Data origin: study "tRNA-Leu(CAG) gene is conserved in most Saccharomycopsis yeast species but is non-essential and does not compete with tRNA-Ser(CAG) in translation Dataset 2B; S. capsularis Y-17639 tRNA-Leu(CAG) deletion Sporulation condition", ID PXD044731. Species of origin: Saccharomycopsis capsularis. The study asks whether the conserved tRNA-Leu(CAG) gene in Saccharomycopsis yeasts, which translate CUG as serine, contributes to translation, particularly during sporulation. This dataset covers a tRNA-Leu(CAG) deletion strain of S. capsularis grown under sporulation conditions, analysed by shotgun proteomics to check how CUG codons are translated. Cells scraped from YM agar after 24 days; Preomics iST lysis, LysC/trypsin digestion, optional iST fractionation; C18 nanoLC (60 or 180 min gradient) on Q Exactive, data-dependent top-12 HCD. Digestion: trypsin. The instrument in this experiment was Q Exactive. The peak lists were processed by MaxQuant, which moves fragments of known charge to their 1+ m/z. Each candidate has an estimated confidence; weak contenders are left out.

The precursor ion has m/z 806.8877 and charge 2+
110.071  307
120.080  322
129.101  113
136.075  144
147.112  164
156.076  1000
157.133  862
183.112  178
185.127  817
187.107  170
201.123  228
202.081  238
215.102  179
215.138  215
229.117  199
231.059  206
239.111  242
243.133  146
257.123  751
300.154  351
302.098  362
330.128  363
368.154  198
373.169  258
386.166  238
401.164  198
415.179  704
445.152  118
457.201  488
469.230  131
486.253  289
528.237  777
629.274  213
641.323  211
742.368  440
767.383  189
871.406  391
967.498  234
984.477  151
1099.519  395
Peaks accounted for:
156.076,y1
157.133,a2
185.127,b2
528.237,y5
257.123,y2
415.179,b4
457.201,y4
1099.519,y10
871.406,b8
330.128,int. DDV
302.098,int. ADD
300.154,b3
110.071,imm. H
373.169,int. AAET
239.111,y2-H2O
386.166,y3
201.123,int. DL-CO
215.138,int. TI
629.274,b6
641.323,y6
231.059,int. DD
229.117,int. DL
368.154,y3-H2O
401.164,int. ADDV
215.102,int. DV
187.107,int. DV-CO
243.133,int. LE
445.152,int. DDVD
Possible sequences:
1. LADDVDLETIAAETH: high
Elemental formula: C68H109N17O28 | Monoisotopic mass: 1611.7628 Da | Bond coverage: 12 of 14 | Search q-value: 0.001 | Source protein: AAA family ATPase (DASC09_051780, A0AAV5QSQ0) | Observed mass: 1611.761 Da